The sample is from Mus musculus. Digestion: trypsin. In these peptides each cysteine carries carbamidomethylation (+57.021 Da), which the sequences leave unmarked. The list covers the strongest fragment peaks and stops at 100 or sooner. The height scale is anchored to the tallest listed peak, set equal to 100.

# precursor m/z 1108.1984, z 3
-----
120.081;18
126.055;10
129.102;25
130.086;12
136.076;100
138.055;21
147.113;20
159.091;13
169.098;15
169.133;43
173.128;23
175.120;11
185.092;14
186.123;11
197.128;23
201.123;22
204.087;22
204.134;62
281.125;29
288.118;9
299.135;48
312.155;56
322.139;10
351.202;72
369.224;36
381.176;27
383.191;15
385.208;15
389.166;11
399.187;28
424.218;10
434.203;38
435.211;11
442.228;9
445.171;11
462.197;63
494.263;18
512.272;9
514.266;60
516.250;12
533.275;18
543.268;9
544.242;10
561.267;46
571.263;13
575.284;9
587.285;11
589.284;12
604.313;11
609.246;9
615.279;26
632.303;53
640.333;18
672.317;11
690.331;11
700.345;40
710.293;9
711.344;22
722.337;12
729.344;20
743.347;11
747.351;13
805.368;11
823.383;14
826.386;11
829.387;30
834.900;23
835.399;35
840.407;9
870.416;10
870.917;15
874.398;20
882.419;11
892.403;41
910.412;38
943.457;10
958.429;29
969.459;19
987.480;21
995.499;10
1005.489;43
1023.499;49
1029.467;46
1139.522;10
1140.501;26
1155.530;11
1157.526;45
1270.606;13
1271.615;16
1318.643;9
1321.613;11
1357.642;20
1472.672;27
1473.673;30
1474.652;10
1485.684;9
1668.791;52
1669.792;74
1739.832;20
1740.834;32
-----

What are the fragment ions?
147.113: y1 +K, 204.134: y2 +G, 351.202: y3 +F, 514.266: y4 +Y, 700.345: y5 +W, 829.387: y6 +E, 958.429: y7 +E, 1029.467: y8 +A, 1157.526: y9 +Q, 1270.606: y10 +I, 1357.642: y11 +S, 1472.672: y12 +D, 1668.791: y14 +PV, 834.900: y14++, 1739.832: y15 +A, 870.416: y15++, 201.123: b2 +SL, 589.284: b6, 690.331: b7 +T, 747.351: b8 +G, 910.412: b9 +Y, 1023.499: b10 +I, 129.102: y1-H2O, 130.086: y1-NH3, 186.123: y2-H2O, 1139.522: y9-H2O, 1140.501: y9-NH3, 826.386: y14-NH3++, 385.208: b4-H2O, 442.228: b5-H2O, 672.317: b7-H2O, 729.344: b8-H2O, 892.403: b9-H2O, 1005.489: b10-H2O, 173.128: a2, 882.419: a9, 995.499: a10, 169.098: int AP, 169.133: int PV-CO, 185.092: int PS, 197.128: int PV, 281.125: int PSN-H2O, 288.118: int TGE, 299.135: int PSN, 312.155: int PVD, 322.139: int TGY, 383.191: int APVD, 389.166: int TTGE, 399.187: int PVDS, 445.171: int EEW, 462.197: int PSNY, 512.272: int PVDSI, 561.267: int PSNYV, 632.303: int PSNYVA, 640.333: int PVDSIQ, 120.081: Imm-F, 136.076: Imm-Y, 159.091: Imm-W, 835.399: y14++ isotope, 870.917: y15++ isotope, 1271.615: y10 isotope, 1473.673: y12 isotope, 1669.792: y14 isotope, 1740.834: y15 isotope

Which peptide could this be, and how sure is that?
* SLTTGETGYIPSNYVAPVDSIQAEEWYFGK (confidence 99%)